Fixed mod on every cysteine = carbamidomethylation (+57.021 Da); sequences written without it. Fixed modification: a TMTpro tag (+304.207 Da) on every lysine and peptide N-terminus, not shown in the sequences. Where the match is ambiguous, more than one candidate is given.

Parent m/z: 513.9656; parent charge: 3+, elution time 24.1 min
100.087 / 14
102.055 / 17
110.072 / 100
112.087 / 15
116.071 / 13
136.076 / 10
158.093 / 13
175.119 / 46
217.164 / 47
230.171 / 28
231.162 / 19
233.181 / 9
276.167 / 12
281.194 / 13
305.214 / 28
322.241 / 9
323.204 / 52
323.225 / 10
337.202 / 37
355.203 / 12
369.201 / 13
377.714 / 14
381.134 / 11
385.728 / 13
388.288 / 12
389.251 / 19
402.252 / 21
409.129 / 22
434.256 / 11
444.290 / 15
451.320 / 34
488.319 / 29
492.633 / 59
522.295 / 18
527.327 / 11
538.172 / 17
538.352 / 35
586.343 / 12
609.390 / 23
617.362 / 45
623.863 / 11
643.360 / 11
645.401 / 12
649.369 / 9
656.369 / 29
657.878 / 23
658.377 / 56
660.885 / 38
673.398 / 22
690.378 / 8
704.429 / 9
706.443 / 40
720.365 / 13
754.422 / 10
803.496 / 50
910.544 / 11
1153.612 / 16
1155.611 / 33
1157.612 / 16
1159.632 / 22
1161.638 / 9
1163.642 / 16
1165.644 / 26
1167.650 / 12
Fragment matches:
y1 451.32
y2 538.35
y3 609.39
y4 706.44
y5 803.50
y5++ 402.25
b1++ 231.16
b3++ 369.20
b3-CH4SO 673.40
b3-NH3 720.37
prec-CH4SO+++ 492.63
imm. E 102.06
imm. R-NH3 112.09
whole tag 305.21
Call: RM(ox)EPPASK, probability 99%
Molecular formula: C54[13C]14H116N14[15N]4O19S | Theoretical neutral mass: 1538.8736 Da | Precursor mass error: +0.9 ppm | Share of listed intensity explained: 27% | Backbone bonds with an ion: 6 of 7 | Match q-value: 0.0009 | From protein: Septin-9 (SEPTIN9, Q9UHD8) | Location: 164-171 | Taxon: Homo sapiens | Neutral mass: 1538.875 Da

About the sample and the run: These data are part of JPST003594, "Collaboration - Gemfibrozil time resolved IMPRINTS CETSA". This sample is of Homo sapiens origin. The sample: strain: PC3; fraction: 12. The protease here was trypsin. Peptides were fragmented with HCD and the spectra were recorded on Q Exactive.